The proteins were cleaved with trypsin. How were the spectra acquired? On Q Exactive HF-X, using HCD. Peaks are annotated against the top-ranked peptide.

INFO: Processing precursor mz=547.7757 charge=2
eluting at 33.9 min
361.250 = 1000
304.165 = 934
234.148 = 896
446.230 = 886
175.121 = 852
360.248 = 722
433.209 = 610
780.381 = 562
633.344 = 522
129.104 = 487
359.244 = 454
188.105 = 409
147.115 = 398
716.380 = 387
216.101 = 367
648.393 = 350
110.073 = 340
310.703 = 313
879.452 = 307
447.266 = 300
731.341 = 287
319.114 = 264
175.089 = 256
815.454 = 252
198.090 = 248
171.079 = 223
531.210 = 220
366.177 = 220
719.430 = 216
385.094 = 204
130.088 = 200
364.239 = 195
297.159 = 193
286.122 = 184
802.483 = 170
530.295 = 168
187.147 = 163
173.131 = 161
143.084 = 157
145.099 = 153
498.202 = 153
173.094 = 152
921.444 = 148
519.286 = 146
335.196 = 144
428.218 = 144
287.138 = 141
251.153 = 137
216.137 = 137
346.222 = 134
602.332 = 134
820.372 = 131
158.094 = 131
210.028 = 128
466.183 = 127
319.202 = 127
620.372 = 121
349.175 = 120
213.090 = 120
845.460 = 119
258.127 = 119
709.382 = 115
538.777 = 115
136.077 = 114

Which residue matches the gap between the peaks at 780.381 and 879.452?
The difference is 99.071, which corresponds to valine (V), residue mass 99.068.

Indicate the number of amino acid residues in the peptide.
Number of residues: 10.

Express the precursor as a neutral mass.
Evaluating 2 × (m/z − 1.00728) gives 1093.537 Da.

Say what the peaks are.
y1 147.12
y3 319.20
y5 447.27
y6 633.34
y7 780.38
y8 879.45
b2 216.10
y1-H2O 129.10
y1-NH3 130.09
y7-CH4SO 716.38
y8-CH4SO 815.45
b2-H2O 198.09
b3-H2O 297.16
a2 188.11

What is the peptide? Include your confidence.
#1 NTVM[Oxidation]WGATAK: 99%

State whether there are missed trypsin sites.
Zero missed sites.

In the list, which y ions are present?
y1, y3, y5, y6, y7 and y8.

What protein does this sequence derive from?
Histidine phosphatase family protein (KIJ07_04990, A0ABS7V3X1, Leuconostoc gelidum), residues 95 to 104 (not unique: other genes encoding it, 1).

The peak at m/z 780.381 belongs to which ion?
Peak m/z 780.381 -> y7: the last 7 residues (MWGATAK), charge 1+.